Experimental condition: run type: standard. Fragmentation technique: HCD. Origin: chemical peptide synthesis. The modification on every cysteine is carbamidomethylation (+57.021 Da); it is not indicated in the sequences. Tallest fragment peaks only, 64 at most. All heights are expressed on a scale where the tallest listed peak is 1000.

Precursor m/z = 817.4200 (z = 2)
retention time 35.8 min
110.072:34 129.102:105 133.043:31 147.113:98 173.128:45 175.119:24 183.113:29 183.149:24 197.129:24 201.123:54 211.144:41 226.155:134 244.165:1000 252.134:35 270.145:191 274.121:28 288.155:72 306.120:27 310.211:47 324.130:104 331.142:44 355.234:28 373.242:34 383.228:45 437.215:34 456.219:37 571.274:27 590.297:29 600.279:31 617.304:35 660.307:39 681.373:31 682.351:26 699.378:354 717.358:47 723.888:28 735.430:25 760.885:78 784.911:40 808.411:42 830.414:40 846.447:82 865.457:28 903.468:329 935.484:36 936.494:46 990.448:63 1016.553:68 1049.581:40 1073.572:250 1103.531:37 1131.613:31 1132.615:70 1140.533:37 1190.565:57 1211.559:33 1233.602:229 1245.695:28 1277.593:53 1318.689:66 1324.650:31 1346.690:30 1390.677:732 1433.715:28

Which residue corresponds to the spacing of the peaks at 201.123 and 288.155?
Peak-to-peak difference 87.032; matches serine (S), residue mass 87.032.

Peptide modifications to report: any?
Modifications to report: none.

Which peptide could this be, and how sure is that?
1. ISSLCGLGFPSRDPK (99%)

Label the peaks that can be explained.
y1-H2O 129.102, immonium C(cam) 133.043, y1 147.113, a2 173.128, b2-H2O 183.113, b2 201.123, y2-H2O 226.155, y2 244.165, b3-H2O 270.145, internal LC 274.121, b3 288.155, internal LCG 331.142, b4-H2O 383.228, internal PSRD 456.219, b6-H2O 600.279, y11^2 617.304, y6-H2O 681.373, y6-NH3 682.351, y6 699.378, y13^2 717.358, y14^2 760.885, p-H2O^2 808.411, y7 846.447, y8 903.468, y9 1016.553, y10 1073.572, y11 1233.602, y12 1346.690, b13 1390.677, y13 1433.715

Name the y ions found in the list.
y1, y2, y6, y7, y8, y9, y10, y11, y12, y13 and y14.